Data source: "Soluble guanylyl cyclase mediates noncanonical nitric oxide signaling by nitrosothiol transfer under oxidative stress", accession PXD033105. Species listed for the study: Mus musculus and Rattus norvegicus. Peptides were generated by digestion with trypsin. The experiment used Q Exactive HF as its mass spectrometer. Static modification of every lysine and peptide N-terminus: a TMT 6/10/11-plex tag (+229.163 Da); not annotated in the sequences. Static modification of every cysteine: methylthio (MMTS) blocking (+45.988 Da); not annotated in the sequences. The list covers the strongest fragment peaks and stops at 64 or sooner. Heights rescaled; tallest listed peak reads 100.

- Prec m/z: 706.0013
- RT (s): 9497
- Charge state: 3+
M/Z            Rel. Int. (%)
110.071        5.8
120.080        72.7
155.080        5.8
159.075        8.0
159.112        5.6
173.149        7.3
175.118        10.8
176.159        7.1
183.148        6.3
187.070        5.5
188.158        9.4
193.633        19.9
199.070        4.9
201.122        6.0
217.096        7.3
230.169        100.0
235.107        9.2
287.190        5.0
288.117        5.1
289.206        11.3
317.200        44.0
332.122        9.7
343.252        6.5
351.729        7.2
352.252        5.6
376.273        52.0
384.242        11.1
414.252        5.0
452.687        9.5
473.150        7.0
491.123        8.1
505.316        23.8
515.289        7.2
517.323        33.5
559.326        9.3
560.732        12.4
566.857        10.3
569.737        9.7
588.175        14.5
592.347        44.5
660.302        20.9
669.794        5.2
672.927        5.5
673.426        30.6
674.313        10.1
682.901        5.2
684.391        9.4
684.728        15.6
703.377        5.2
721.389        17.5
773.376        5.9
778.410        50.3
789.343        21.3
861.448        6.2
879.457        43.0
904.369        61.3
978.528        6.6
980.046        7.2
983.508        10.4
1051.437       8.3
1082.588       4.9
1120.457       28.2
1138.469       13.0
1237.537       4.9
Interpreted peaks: 376.27 = y1 +K, 505.32 = y2 +E, 592.35 = y3 +S, 721.39 = y4 +E, 778.41 = y5 +G, 879.46 = y6 +T, 978.53 = y7 +V, 317.20 = b1 +S, 414.25 = b2 +P, 660.30 = b4 +PC, 789.34 = b5 +E, 904.37 = b6 +D, 1051.44 = b7 +F, 1138.47 = b8 +S, 1237.54 = b9 +V, 703.38 = y4-H2O, 861.45 = y6-H2O, 1120.46 = b8-H2O, 289.21 = a1, 159.08 = int TG, 187.07 = int GE, 201.12 = int VT, 217.10 = int FS-H2O, 235.11 = int FS, 288.12 = int TGE, 473.15 = int PPCE, 491.12 = int PCED, 588.18 = int PPCED, 120.08 = immonium F, 230.17 = tag ion
Proposed peptide: SPPCEDFSVTGESEK
Estimated confidence: confident, 99%
PTMs: only the fixed ones
Calculated monoisotopic mass: 2114.9906 Da
Precursor mass error: -4.0 ppm
Bond coverage: 13 of 14
Observed mass: 2114.982 Da